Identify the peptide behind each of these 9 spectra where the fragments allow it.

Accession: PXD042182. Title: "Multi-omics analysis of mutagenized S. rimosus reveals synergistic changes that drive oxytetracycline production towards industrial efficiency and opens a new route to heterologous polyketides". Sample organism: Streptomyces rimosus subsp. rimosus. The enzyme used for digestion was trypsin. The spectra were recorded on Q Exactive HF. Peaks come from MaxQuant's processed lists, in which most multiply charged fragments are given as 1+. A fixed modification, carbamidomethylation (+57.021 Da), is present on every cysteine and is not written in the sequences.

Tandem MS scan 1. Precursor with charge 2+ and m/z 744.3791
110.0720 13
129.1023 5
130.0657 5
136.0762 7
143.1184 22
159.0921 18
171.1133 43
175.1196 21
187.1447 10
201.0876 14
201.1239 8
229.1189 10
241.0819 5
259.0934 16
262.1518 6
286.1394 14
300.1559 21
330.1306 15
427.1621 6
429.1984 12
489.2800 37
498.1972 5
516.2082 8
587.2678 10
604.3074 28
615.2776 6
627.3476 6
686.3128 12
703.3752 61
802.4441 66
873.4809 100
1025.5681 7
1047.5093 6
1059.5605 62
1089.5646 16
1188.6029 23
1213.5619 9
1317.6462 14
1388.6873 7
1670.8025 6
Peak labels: {"y1": 175.12, "y2": 262.15, "y4": 489.28, "y5": 604.31, "y6": 703.38, "y7": 802.44, "y8": 873.48, "y9": 1059.56, "y10": 1188.60, "y11": 1317.65, "y12": 1388.69, "b2": 171.11, "b3": 300.16, "b4": 429.20, "b5": 615.28, "b6": 686.31, "a2": 143.12, "internal AE": 201.09, "internal LS": 201.12, "internal EE-H2O": 241.08, "internal EE": 259.09, "internal AEE": 330.13, "internal AEEW": 516.21, "immonium W": 159.09}
Peptide call: VAEEWAVVDNLSR (very high, 99%)
Intensity explained: 82%; Protein: Alkanal monooxygenase alpha chain (luxA3, A0ABY3ZED8); Protein positions: 82-94; Taxon: Streptomyces rimosus

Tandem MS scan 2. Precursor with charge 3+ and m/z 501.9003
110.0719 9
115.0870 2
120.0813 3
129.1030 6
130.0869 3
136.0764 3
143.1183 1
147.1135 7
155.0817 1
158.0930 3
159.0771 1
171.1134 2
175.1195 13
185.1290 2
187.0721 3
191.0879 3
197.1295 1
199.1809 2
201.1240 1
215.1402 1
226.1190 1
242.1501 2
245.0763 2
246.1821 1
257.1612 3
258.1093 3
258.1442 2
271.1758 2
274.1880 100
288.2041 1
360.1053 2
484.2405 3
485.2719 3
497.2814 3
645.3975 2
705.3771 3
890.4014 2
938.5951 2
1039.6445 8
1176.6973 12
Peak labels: {"y1": 175.12, "y2": 274.19, "y1-NH3": 158.09, "y2-NH3": 257.16, "internal GL-CO": 143.12, "internal EG-CO": 159.08, "internal GL": 171.11, "internal EG": 187.07, "internal LQ": 242.15}
Peptide call: DQGLQVAGCEGDVR (low, 60%)

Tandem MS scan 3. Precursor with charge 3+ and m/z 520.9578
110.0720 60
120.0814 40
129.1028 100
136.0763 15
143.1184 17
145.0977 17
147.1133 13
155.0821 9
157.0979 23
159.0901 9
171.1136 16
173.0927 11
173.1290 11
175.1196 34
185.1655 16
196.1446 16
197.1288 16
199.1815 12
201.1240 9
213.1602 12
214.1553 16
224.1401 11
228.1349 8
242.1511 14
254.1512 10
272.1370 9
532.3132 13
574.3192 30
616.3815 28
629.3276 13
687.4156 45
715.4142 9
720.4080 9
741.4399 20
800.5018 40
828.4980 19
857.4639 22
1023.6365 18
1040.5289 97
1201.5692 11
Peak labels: {"y1": 147.11, "y5": 532.31, "b2": 157.10, "b3": 228.13, "y4-NH3 2+": 201.12, "a2": 129.10}
Peptide call: GVASLATASATVNTLGK (high, 90%)
Intensity explained: 18%; Protein: Lipid kinase BmrU (bmrU, A0ABY3YV39); Protein positions: 86-102; Taxon: Streptomyces rimosus

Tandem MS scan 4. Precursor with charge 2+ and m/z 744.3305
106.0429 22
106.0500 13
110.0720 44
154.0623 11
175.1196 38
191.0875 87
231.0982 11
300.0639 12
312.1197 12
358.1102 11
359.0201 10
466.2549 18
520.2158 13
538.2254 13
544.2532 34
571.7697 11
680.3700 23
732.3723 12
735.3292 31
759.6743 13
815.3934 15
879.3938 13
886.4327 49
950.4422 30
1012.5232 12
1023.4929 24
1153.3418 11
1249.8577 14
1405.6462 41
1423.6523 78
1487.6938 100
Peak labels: {"y1": 175.12, "y6": 732.37, "y7": 879.39, "y8": 950.44, "y9 2+": 544.25, "b5": 538.23, "b3-H2O": 312.12, "b5-H2O": 520.22, "a2": 231.10, "parent-H2O 2+": 735.33, "immonium H": 110.07}
Peptide call: EEAAHAM[Oxidation]QTAQER (high, 90%)
Intensity explained: 30%; Protein: SPOR domain-containing protein (SRIMR7_29605, A0ABY3Z865); Protein positions: 43-55; Taxon: Streptomyces rimosus

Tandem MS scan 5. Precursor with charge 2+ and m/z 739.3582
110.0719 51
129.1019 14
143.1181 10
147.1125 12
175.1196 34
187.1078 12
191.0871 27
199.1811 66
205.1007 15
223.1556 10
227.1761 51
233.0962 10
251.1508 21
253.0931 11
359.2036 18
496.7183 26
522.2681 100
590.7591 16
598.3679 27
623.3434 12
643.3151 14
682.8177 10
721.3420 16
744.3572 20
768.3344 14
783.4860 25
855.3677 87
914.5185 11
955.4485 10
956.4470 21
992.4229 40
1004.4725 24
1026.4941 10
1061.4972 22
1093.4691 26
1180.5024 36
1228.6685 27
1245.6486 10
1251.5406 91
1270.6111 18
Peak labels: {"y1": 175.12, "y3": 359.20, "y4": 522.27, "y6": 768.33, "y7": 855.37, "y8": 992.42, "y8 2+": 496.72, "y9": 1093.47, "y10": 1180.50, "y10 2+": 590.76, "y11": 1251.54, "y12 2+": 682.82, "b2": 227.18, "b6": 623.34, "b9": 956.45, "a2": 199.18, "immonium H": 110.07}
Peptide call: LLASTHSMDYPSR (very high, 99%)
Intensity explained: 65%; Protein: Latex clearing protein (lcp, A0ABY3YU38); Protein positions: 120-132; Taxon: Streptomyces rimosus

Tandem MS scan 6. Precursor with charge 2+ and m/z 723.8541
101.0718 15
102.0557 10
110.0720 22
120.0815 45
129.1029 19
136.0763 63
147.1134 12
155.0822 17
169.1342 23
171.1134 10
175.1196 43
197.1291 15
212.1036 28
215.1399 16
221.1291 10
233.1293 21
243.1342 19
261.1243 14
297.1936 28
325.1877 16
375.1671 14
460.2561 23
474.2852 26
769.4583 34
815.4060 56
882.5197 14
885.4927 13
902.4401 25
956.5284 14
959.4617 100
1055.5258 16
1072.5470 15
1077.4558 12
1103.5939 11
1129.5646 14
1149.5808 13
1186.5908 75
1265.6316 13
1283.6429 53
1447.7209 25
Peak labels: {"y1": 175.12, "y3": 474.29, "y6": 815.41, "y7": 902.44, "y8": 959.46, "y9": 1072.55, "y10": 1129.56, "y11": 1186.59, "y12": 1283.64, "b2": 261.12, "b4": 375.17, "y9-NH3": 1055.53, "y12-H2O": 1265.63, "a2": 233.13, "internal PG": 155.08, "internal GI": 171.11, "internal PGG": 212.10, "internal PGGI": 325.19, "immonium E": 102.06, "immonium Y": 136.08}
Peptide call: YPGGIGSPEDLWR (very high, 99%)
Intensity explained: 62%; Protein: Erythronolide synthase, modules 1 and 2 (eryA4, A0ABY3YT70); Protein positions: 4859-4871; Taxon: Streptomyces rimosus

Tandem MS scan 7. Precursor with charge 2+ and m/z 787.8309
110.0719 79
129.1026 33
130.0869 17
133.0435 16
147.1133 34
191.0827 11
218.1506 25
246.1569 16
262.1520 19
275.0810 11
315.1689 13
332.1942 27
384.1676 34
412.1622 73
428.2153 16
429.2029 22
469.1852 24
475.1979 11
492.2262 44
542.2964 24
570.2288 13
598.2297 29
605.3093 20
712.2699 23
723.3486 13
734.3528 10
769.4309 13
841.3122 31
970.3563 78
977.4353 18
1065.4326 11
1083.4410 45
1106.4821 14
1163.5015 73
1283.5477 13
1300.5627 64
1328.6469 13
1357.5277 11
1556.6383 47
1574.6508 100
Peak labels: {"y1": 147.11, "y2": 218.15, "y3": 332.19, "y4": 492.23, "y5": 605.31, "y6": 734.35, "y8": 977.44, "y9": 1106.48, "y10": 1163.50, "y11": 1300.56, "b3": 412.16, "b4": 469.19, "b5": 598.23, "b6": 712.27, "b7": 841.31, "b8": 970.36, "b9": 1083.44, "b11": 1357.53, "y1-H2O": 129.10, "y1-NH3": 130.09, "y3-NH3": 315.17, "y4-NH3": 475.20, "y11-NH3": 1283.55, "b9-H2O": 1065.43, "a3": 384.17, "a5": 570.23, "parent": 1574.65, "internal CN": 275.08, "immonium H": 110.07, "immonium C(cam)": 133.04}
Peptide call: [Gln->pyro-Glu]-QYHGENEEICNAK (very high, 99%)
Intensity explained: 84%; Protein: Triosephosphate isomerase (tpiA2, A0ABY3ZA78); Protein positions: 106-118; Taxon: Streptomyces rimosus

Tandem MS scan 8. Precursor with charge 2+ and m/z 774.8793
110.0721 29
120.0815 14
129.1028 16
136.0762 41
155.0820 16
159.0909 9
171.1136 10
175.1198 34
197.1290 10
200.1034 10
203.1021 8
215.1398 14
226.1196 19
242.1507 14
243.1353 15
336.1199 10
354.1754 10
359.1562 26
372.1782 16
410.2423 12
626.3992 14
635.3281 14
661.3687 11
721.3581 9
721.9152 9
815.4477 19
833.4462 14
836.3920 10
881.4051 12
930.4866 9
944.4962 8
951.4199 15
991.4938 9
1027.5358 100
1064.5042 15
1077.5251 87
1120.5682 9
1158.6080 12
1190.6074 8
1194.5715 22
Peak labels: {"y1": 175.12, "y7": 881.41, "y9": 1077.53, "y10": 1190.61, "b3": 359.16, "a2": 203.10, "immonium F": 120.08}
Peptide call: TEQLPVFSDDELR (high, 90%)
Intensity explained: 26%; Protein: Carboxylesterase nap (nap1, A0ABY3YW33); Protein positions: 209-221; Taxon: Streptomyces rimosus

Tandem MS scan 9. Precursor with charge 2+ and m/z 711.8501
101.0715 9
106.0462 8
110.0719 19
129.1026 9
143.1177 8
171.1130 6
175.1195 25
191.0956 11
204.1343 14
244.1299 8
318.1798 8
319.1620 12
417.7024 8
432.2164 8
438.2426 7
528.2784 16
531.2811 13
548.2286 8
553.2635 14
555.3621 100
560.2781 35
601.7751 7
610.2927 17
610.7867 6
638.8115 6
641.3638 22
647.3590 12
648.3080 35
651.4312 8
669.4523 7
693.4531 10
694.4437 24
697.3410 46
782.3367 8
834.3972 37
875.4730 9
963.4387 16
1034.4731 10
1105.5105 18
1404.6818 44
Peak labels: {"y1": 175.12, "y4": 432.22, "y6": 560.28, "y7": 697.34, "y8": 834.40, "y8 2+": 417.70, "y9": 963.44, "y10": 1034.47, "y11": 1105.51, "y11 2+": 553.26, "b3": 318.18, "immonium H": 110.07}
Peptide call: FGIAAEHHGAAGER (very high, 99%)
Intensity explained: 35%; Protein: Antitoxin (SRIMR7_37470, A0ABY3ZCE4); Protein positions: 84-97; Taxon: Streptomyces rimosus